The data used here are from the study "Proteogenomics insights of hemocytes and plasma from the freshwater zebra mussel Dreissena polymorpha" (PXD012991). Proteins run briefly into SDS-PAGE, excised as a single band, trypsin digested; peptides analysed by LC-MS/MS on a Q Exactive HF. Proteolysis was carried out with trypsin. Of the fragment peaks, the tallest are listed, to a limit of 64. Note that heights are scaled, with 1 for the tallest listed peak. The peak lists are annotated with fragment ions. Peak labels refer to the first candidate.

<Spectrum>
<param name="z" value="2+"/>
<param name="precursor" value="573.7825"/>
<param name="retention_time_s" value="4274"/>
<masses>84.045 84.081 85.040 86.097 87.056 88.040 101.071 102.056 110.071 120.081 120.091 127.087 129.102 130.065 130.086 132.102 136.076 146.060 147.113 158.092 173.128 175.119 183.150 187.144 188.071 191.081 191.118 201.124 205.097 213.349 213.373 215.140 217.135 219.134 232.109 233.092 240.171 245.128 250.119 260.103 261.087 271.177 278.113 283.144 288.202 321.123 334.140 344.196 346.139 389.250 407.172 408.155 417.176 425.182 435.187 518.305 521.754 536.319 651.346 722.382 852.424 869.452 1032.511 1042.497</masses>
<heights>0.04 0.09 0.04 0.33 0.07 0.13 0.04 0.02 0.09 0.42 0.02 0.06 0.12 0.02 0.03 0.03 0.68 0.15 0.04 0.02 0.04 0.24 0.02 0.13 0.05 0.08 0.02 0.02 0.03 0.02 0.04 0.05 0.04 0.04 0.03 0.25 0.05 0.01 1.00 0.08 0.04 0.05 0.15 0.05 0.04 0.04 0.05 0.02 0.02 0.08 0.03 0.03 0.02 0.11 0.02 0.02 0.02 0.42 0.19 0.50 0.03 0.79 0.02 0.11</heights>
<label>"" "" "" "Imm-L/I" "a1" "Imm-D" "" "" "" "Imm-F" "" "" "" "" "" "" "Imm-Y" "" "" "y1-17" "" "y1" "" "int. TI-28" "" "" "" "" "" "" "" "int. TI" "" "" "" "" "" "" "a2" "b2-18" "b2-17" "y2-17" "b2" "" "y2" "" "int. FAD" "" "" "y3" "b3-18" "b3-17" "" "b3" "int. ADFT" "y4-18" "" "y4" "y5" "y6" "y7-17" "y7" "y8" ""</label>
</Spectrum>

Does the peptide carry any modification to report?
No, there is none to report.

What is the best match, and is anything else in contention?
NYFADFTIR, very strong

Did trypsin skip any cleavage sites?
No missed sites.